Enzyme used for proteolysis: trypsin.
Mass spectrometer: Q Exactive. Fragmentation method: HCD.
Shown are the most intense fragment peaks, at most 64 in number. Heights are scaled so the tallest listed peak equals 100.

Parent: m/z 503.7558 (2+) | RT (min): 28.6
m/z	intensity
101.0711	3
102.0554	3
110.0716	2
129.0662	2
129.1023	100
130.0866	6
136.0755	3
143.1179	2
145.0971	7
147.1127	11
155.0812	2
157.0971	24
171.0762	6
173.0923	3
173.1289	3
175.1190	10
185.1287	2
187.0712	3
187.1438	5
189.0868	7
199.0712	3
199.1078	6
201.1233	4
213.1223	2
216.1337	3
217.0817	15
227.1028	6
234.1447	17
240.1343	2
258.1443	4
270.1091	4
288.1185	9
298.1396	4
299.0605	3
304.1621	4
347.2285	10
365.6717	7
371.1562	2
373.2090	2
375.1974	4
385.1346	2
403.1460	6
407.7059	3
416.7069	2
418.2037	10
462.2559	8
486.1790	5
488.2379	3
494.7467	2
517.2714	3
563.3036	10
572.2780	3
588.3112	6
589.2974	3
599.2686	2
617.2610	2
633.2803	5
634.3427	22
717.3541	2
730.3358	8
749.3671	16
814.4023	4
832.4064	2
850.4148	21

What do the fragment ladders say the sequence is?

The precursor has m/z 503.7558 and charge 2+, which gives a neutral mass of 1005.497 Da.

y series | from C-terminus | start H2O + H+ (19.018):
y1 147.1127: +128.0949 = K
y2 234.1447: +87.0320 = S
y3 347.2285: +113.0838 = L/I
y4 462.2559: +115.0274 = D
y5 563.3036: +101.0477 = T
y6 634.3427: +71.0391 = A
y7 749.3671: +115.0244 = D
y8 850.4148: +101.0477 = T
Remaining mass between the last y ion and MH+: 156.09 = a gap consistent with R, or G + V

b series from the N-terminal end, starting value H+ (1.007):
b ion 157.0971: +156.0898 = a gap consistent with R, or G + V
b ion 258.1443: +101.0472 = T

Reading, N- to C-terminus: (156.0898 Da)TDATDLSK (unresolved stretches are given as masses). L = Leu or Ile.

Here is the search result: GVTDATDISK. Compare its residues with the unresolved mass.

156.0898: GV, 156.090 by calculation
Whole peptide: calculated 1005.498 Da, measured 1005.497.

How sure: high
Ions assigned: 147.1127: y1, 234.1447: y2, 347.2285: y3, 462.2559: y4, 563.3036: y5, 634.3427: y6, 749.3671: y7, 850.4148: y8, 157.0971: b2, 258.1443: b3, 130.0866: y1-NH3, 216.1337: y2-H2O, 832.4064: y8-H2O, 416.7069: y8-H2O 2+, 240.1343: b3-H2O, 129.1023: a2, 494.7467: parent-H2O 2+, 145.0971: internal AT-CO, 155.0812: internal AT-H2O, 173.0923: internal AT, 173.1289: internal VT-CO, 187.0712: internal DA, 189.0868: internal TD-CO, 199.0712: internal TD-H2O, 201.1233: internal VT, 217.0817: internal TD, 270.1091: internal TDA-H2O, 288.1185: internal TDA, 403.1460: internal DATD